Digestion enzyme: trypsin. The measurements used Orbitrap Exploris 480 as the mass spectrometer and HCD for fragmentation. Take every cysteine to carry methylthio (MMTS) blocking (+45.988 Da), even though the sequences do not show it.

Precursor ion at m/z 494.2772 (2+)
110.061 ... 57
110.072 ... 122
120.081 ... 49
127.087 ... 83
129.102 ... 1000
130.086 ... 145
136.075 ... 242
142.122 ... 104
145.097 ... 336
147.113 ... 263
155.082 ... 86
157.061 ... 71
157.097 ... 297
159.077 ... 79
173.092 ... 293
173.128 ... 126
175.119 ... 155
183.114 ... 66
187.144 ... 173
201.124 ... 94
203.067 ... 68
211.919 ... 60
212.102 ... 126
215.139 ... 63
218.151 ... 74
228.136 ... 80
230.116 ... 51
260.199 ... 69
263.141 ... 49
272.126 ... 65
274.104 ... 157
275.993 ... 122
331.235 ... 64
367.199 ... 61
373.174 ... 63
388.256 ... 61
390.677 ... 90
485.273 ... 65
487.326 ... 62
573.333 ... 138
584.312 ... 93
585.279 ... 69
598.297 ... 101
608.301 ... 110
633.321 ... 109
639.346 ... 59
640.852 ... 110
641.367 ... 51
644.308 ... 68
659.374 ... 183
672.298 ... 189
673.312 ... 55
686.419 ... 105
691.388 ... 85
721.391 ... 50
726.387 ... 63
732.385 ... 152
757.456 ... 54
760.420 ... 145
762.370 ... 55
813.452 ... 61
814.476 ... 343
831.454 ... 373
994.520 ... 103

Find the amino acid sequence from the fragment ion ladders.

A precursor at m/z 494.2772 with charge 2+ means a neutral mass of 986.540 Da.

Take water plus a proton (19.018) as the start and read the y series from the C-terminus:
y1 147.113: +128.095 = K
y2 218.151: +71.038 = A
y3 331.235: +113.084 = L/I
y4 388.256: +57.021 = G
y5 487.326: +99.070 = V
y7 659.374: +172.048 = a mass that would fit D + G
y8 760.420: +101.046 = T
y9 831.454: +71.034 = A
MH+ exceeds the last y ion by 156.09, corresponding to a mass that would fit R, or G + V

b ions in order from the N-terminus, measured from a proton (1.007):
b 157.097: +156.090 = a mass that would fit R, or G + V
b 228.136: +71.039 = A

What the steps support is <156.090>AT<172.048>VGLAK; they leave the rest open. L stands for leucine or isoleucine, which have the same mass.

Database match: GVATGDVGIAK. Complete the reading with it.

156.090 Da is GV, whose residues add up to 156.090.
172.048 Da is GD, whose residues add up to 172.048.
Total: 986.540 Da calculated, 986.540 Da from the precursor.

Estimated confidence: very strong
What each peak is: 129.102 [a2]; 130.086 [y1-17]; 147.113 [y1]; 157.097 [b2]; 201.124 [y2-17]; 218.151 [y2]; 228.136 [b3]; 272.126 [internal GDV]; 274.104 [internal TGD]; 331.235 [y3]; 373.174 [internal TGDV]; 388.256 [y4]; 485.273 [p-18(2+)]; 487.326 [y5]; 641.367 [y7-18]; 659.374 [y7]; 760.420 [y8]; 813.452 [y9-18]; 831.454 [y9]
Likely co-fragmented peptide: ATGALNQALK, 2+, precursor 493.79. Ions: 173.092 [b2]; 230.116 [b3]; 260.199 [y2]; 573.333 [y5]; 686.419 [y6]; 757.456 [y7]; 814.476 [y8]